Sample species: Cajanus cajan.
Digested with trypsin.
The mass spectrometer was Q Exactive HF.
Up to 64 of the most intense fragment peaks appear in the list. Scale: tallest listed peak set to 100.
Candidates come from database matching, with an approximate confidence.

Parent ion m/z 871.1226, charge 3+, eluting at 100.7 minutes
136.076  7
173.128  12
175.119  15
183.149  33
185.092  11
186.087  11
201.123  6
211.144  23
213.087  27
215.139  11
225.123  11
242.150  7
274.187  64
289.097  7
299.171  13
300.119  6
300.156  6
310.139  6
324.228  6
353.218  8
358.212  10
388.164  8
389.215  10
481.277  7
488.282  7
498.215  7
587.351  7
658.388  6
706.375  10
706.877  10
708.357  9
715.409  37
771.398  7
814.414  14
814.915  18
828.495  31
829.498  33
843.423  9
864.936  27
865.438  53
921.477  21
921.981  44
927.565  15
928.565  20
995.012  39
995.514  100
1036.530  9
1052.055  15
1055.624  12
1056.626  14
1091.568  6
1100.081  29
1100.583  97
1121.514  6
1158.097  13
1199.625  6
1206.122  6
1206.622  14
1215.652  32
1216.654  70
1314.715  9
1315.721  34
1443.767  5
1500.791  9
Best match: ISPDPIFLTSEATSVGGFYAINRR
Conf.: probable, 90%
Elemental formula: C118H183N31O36; Calculated monoisotopic mass: 2610.3442 Da; Share of listed intensity explained: 30%; Cleavages seen: 8 of 23; Order not fixed by the main ion series: I1-S2, P3-D4, P5-I6, S10-E11, A12-R23
Explained peaks: parent-NH3^3 865.438; y17^2 13C 921.981; y18^2 995.012; y20^2 1100.081; y16^2 864.936; y17^2 921.477; y15^2 13C 814.915; y1 175.119; y15^2 814.414; y22^2 13C 1206.622; int. AIN 299.171; a2 173.128; int. PIF 358.212; y13^2 13C 706.877; y13^2 706.375; y9-NH3 1036.530; immonium Y 136.076; y22^2 1206.122; b2 201.123; y20-NH3^2 1091.568; int. SPD 300.119; int. PDP 310.139